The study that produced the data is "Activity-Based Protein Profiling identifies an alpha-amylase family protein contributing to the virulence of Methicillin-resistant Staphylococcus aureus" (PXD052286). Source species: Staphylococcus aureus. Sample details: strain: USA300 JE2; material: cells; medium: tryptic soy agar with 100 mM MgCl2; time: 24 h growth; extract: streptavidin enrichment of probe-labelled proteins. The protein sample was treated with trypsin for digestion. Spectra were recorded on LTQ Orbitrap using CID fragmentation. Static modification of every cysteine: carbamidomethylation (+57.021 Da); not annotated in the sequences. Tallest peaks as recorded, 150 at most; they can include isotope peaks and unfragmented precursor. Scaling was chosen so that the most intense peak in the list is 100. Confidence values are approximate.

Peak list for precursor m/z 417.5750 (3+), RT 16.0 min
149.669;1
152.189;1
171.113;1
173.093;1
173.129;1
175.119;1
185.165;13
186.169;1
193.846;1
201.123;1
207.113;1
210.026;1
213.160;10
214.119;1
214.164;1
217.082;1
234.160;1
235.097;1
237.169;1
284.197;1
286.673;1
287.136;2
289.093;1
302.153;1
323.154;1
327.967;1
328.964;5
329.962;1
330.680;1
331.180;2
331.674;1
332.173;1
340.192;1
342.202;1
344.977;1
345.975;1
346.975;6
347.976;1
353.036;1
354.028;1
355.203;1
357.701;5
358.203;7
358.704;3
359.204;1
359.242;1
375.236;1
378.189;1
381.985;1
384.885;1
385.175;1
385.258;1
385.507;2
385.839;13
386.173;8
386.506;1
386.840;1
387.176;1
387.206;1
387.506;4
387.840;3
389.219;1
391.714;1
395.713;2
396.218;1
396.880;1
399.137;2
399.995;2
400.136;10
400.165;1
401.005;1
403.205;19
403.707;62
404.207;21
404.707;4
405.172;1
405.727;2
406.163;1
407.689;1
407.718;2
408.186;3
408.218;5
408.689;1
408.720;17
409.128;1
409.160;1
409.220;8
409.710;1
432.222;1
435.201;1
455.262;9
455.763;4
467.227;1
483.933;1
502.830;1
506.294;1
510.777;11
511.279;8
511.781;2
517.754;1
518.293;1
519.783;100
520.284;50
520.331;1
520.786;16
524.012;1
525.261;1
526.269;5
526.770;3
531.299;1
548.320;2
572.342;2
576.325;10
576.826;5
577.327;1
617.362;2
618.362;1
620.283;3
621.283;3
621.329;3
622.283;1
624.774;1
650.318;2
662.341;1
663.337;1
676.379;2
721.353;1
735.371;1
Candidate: VIEVTHPIQSK
Chance of being right: 0.99
Also possible: none
Calculated mass: 1249.7030 Da
Share of listed intensity explained: 46%
Backbone bonds with an ion: 6 of 10
Order not fixed by the main ion series: P7-K11
Ions assigned:
y9++	519.783
y9++ M+1	520.284
y9++ M+2	520.786
a2	185.165
y9-H2O++	510.777
b2	213.160
y10++	576.325
y8++	455.262
y9-H2O++ M+1	511.279
y10++ M+1	576.826
y8++ M+1	455.763
y7++	405.727
y9-H2O++ M+2	511.781
y5	572.342
b3	342.202
int. VT-CO	173.129
y10++ M+2	577.327
int. VT	201.123
a2 M+1	186.169
int. EVTH	467.227
y6++	355.203
b2 M+1	214.164
y5++	286.673
b6++	340.192
y3-NH3++	173.093